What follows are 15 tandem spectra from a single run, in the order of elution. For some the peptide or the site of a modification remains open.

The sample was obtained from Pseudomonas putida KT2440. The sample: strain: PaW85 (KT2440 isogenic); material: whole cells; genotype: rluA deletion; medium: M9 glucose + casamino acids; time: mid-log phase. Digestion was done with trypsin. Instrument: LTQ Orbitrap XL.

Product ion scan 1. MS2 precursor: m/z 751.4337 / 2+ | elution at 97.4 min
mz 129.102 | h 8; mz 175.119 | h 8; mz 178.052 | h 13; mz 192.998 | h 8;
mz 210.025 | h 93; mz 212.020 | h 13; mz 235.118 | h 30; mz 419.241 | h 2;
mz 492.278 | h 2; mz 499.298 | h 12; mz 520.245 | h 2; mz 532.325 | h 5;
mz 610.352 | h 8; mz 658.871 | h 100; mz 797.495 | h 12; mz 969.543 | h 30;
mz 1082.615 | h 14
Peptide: ALPHIGDGLKPVQR selected as M+1 99%
Theoretical neutral mass: 1499.8572 Da
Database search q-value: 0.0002
Annotation: 175.119 is y1+, 499.298 is y4+, 797.495 is y7+, 969.543 is y9+, 1082.615 is y10+, 610.352 is y11++, 658.871 is y12++, 419.241 is b4+, 532.325 is b5+, 235.118 is int(PH)

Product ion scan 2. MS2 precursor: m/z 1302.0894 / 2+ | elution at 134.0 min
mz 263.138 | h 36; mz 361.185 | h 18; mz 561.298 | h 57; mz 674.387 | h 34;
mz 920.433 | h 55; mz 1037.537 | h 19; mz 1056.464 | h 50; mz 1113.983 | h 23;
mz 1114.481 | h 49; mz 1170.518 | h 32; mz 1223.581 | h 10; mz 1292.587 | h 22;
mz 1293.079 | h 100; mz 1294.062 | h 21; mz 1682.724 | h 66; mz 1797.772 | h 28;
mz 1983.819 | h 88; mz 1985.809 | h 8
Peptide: YVLDKGEDC[+57.0215]GQNGEAYELSLADR selected as M+1 99%
Theoretical neutral mass: 2601.1653 Da
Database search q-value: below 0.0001
Annotation: 361.185 is y3+, 561.298 is y5+, 674.387 is y6+, 1037.537 is y9+, 1223.581 is y11+, 1682.724 is y15+, 1797.772 is y16+, 1983.819 is y18+, 1056.464 is y19++, 1113.983 is y20++, 1170.518 is y21++, 263.138 is b2+, 920.433 is b8+, 1292.587 is precursor-H2O++, 1293.079 is precursor-NH3++, 1114.481 is y20++ iso1

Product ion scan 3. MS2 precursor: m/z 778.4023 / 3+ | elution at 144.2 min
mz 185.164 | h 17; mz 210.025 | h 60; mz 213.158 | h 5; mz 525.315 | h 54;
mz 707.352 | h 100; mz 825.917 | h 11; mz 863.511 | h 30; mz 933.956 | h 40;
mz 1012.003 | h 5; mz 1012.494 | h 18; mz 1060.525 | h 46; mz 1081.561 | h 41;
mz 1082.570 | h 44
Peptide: LVPGVSEAMDNAVHHAYIRPR selected as M+1 60%; something unlisted 40%
Annotation: 825.917 is y14++, 933.956 is y16++, 1012.003 is y18++, 1060.525 is y19++, 707.352 is y19+++, 213.158 is b2+, 185.164 is a2+

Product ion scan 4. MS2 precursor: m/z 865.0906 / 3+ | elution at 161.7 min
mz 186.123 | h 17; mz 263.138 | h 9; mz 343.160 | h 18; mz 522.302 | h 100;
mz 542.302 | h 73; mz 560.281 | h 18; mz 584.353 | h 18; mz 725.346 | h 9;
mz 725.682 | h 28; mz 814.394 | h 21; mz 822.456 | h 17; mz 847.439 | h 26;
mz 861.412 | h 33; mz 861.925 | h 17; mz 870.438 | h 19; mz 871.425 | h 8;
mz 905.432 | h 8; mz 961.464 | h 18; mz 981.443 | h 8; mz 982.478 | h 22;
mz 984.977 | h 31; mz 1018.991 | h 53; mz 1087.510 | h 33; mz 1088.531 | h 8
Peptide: VATFHDLSPFTWAHC[+57.0215]HTPQIAR selected as M+1 75%; VATFHDLSPFTWAHC[+57.0215]HTPQLAR selected as M+1 15%
Annotation (first sequence): 584.353 is y5+, 822.456 is y7+, 982.478 is y8+, 560.281 is y9++, 861.412 is y14++, 961.464 is y16++, 1018.991 is y17++, 1087.510 is y18++, 871.425 is b8+

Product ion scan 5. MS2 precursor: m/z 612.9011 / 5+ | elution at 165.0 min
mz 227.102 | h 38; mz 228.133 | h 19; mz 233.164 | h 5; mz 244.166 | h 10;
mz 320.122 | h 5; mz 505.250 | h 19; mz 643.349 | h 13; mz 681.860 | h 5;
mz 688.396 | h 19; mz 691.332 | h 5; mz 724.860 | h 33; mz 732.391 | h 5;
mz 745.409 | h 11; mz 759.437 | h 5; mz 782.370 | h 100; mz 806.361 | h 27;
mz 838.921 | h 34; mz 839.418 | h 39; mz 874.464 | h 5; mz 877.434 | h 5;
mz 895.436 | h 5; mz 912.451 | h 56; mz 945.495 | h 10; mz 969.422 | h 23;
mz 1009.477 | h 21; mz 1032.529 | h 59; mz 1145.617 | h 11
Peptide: NIAMHVAASNPEFLDSSEISAEAIEREK selected as M+2 90%
Theoretical neutral mass: 3057.4713 Da
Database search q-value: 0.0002
Annotation: 745.409 is y6+, 874.464 is y7+, 945.495 is y8+, 1032.529 is y9+, 1145.617 is y10+, 724.860 is y13++, 782.370 is y14++, 838.921 is y15++, 912.451 is y16++, 228.133 is b2+, 895.436 is b9+, 1009.477 is b10+, 505.250 is b10++, 877.434 is b9-H2O+, 227.102 is int(PE), 839.418 is y15++ iso1

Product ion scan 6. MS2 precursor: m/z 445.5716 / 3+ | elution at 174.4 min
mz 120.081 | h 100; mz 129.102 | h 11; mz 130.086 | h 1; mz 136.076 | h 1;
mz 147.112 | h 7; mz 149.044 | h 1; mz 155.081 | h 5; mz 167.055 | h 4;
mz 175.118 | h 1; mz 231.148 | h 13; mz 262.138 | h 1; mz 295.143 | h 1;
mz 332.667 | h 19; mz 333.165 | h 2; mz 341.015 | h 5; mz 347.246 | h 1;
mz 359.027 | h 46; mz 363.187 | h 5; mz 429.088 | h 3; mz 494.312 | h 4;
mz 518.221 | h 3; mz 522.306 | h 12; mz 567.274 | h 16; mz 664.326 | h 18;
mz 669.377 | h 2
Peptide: KVFFFPGFTDK selected as M+2 99%
Theoretical neutral mass: 1331.6914 Da
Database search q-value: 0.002
Annotation: 147.112 is y1+, 262.138 is y2+, 363.187 is y3+, 567.274 is y5+, 664.326 is y6+, 332.667 is y6++, 522.306 is b4+, 669.377 is b5+, 129.102 is y1-H2O+, 130.086 is y1-NH3+, 347.246 is a3+, 494.312 is a4+, 155.081 is int(PG), 295.143 is int(FF), 518.221 is int(PGFTD), 120.081 is F immonium

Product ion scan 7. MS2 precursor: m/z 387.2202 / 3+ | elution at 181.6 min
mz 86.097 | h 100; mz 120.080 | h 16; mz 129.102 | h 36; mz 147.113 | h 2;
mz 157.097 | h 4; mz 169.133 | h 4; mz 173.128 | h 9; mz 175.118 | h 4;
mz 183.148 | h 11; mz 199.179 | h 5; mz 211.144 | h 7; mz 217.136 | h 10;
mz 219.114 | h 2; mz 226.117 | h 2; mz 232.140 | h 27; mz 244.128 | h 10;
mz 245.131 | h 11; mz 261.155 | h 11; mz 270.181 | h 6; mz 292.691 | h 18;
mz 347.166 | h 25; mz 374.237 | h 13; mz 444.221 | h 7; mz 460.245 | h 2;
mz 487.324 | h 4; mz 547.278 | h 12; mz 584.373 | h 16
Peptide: GVLMLVSLN[+0.9840]GR 85%; GVLMLVSIN[+0.9840]GR 15%
Theoretical neutral mass: 1158.6431 Da
Mass error: -3.7 ppm
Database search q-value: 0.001
Annotation (first sequence): 175.118 is y1+, 232.140 is y2+, 347.166 is y3+, 460.245 is y4+, 547.278 is y5+, 157.097 is b2+, 270.181 is b3+, 129.102 is a2+, 217.136 is int(LM-CO), 245.131 is int(LM), 86.097 is L/I immonium

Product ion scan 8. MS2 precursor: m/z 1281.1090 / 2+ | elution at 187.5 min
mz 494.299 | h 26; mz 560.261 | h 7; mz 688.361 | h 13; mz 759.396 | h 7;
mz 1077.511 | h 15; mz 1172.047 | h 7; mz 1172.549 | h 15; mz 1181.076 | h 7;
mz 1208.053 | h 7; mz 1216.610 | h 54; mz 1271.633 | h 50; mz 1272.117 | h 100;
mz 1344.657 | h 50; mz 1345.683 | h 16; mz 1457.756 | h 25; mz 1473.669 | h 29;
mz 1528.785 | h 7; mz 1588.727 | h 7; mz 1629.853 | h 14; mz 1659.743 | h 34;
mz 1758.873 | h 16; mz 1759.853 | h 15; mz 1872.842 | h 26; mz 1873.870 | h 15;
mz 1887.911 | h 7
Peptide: AEGLGFLNVADSATHHEMADLYAK selected as M+1 85%; something unlisted 15%
Theoretical neutral mass: 2559.2064 Da
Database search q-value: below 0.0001
Annotation: 494.299 is y4+, 1077.511 is y9+, 1473.669 is y13+, 1588.727 is y14+, 1659.743 is y15+, 1872.842 is y17+, 688.361 is b7+, 1172.047 is b22++, 1272.117 is precursor-NH3++, 1172.549 is b22++ iso1

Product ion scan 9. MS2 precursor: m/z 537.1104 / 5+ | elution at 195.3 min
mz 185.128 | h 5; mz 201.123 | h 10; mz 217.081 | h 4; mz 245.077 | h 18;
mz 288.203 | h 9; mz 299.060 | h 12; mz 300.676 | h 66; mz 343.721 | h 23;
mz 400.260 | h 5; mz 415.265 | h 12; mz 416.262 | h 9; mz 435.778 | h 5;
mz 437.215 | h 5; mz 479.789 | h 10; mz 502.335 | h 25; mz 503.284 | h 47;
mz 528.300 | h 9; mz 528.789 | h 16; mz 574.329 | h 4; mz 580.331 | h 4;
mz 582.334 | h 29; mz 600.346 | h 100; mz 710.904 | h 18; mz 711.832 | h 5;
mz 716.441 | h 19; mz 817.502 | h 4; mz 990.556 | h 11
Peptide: KPLPHLLATTNMILHGIEVPSQIR selected as M+3 90%
Theoretical neutral mass: 2677.5102 Da
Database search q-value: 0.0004
Annotation: 288.203 is y2+, 416.262 is y3+, 503.284 is y4+, 600.346 is y5+, 300.676 is y5++, 343.721 is b6++, 400.260 is b7++, 435.778 is b8++, 990.556 is b18++, 582.334 is y5-H2O+, 185.128 is int(LA), 437.215 is int(HGIE)

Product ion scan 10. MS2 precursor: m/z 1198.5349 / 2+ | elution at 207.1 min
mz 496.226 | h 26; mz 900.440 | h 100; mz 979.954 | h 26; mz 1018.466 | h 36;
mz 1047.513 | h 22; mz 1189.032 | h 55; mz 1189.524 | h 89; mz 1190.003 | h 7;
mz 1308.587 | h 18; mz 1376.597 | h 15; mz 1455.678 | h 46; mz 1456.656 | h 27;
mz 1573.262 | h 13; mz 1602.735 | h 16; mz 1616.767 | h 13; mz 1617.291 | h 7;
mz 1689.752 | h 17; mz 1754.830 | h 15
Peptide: LEAGGDYSFFC[+57.0215]TFPGHISMMK selected as M+1 90%
Theoretical neutral mass: 2394.0483 Da
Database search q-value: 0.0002
Annotation: 496.226 is y4+, 900.440 is y8+, 1047.513 is y9+, 1308.587 is y11+, 1455.678 is y12+, 1602.735 is y13+, 1689.752 is y14+, 1189.032 is precursor-H2O++, 1189.524 is precursor-NH3++

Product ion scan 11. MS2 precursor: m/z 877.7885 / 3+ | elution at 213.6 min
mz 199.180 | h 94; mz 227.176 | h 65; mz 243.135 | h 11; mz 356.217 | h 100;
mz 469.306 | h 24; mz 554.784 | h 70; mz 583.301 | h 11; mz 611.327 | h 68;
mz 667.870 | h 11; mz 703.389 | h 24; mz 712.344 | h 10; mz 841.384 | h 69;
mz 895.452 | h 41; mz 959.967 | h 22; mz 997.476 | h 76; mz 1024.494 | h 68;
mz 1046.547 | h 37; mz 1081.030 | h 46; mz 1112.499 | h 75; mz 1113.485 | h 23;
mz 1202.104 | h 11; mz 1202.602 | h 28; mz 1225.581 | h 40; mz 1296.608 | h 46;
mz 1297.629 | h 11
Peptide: LDEKVIHSADLIALDGVEEGGFFR selected as M+1 90%
Theoretical neutral mass: 2629.3388 Da
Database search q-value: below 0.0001
Annotation: 583.301 is y5+, 712.344 is y6+, 841.384 is y7+, 997.476 is y9+, 1112.499 is y10+, 1225.581 is y11+, 1296.608 is y12+, 554.784 is b10++, 611.327 is b11++, 667.870 is b12++, 703.389 is b13++, 199.180 is int(LI-CO), 227.176 is int(LI)

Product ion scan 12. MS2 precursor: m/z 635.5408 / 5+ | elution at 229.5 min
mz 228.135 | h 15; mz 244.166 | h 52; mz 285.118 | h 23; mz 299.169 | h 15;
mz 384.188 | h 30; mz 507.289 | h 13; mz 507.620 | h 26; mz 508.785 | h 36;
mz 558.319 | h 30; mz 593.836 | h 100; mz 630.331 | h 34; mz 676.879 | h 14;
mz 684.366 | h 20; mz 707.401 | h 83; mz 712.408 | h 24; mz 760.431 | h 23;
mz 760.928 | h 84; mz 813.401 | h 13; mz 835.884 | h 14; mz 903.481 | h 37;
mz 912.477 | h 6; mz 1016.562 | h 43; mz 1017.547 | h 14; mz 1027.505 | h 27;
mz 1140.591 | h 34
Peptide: NSTVIDVEGRELIDFAGGIAVLNTGHLHPK selected as M+1 60%; something unlisted 40%
Annotation: 244.166 is y2+, 903.481 is y8+, 1016.562 is y9+, 508.785 is y9++, 558.319 is y10++, 593.836 is y11++, 707.401 is y14++, 285.118 is b3-H2O+, 384.188 is b4-H2O+, 228.135 is int(LN), 299.169 is int(AGGI)

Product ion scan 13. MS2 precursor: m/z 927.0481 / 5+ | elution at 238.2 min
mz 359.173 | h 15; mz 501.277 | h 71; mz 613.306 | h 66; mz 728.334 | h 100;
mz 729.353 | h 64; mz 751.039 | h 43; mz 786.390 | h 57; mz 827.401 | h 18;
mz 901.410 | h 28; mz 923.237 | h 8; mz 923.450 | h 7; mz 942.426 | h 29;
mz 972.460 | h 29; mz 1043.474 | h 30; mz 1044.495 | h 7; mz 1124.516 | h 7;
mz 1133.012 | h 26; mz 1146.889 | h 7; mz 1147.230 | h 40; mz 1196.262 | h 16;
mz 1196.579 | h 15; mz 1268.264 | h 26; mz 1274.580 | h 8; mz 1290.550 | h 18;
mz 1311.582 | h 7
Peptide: KLATQALYQWHMAQHSLNEIEAQFRVDNDFTDVDGAYFR selected as M+3 50%; KLATQALYQWHMAQHSLN[+0.9840]EIEAQFRVDNDFTDVDGAYFR selected as M+2 5%; something unlisted 45%
Annotation (first sequence): 613.306 is y5+, 728.334 is y6+, 827.401 is y7+, 942.426 is y8+, 1043.474 is y9+, 1133.012 is y19++, 751.039 is b19+++, 1146.889 is b29+++, 1147.230 is b29+++ iso1

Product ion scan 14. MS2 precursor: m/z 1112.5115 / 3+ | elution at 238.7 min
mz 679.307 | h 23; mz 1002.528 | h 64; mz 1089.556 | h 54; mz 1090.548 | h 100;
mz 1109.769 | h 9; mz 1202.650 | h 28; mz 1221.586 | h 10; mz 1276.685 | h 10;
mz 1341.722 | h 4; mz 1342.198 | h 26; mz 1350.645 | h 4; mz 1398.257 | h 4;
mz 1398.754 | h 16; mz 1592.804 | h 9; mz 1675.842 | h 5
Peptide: NGEADLVSTGWAGDNGDPDNFLSPLLSC[+57.0215]DAVK selected as M+1 50%; NGEADLVSTGWAGDN[+0.9840]GDPDNFLSPLLSC[+57.0215]DAVK 5%; something unlisted 45%
Annotation (first sequence): 679.307 is y6+, 1002.528 is y9+, 1089.556 is y10+, 1202.650 is y11+, 1675.842 is y15+

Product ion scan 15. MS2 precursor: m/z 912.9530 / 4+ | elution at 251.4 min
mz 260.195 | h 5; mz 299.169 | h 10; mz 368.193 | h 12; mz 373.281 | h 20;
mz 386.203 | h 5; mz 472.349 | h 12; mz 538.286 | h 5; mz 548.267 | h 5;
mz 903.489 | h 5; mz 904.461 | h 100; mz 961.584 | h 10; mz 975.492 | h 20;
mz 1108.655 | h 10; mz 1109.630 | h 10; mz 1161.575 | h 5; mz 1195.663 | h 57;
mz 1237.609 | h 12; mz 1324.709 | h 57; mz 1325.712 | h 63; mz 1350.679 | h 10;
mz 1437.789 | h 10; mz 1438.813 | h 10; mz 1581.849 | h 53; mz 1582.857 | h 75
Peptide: HAAPFLALNC[+57.0215]AALPESLAESELFGYAPGAFTGAQR selected as M+1 60%; something unlisted 40%
Annotation: 904.461 is y9+, 975.492 is y10+, 548.267 is b10++, 1237.609 is b12+, 1350.679 is b13+, 299.169 is int(ALN)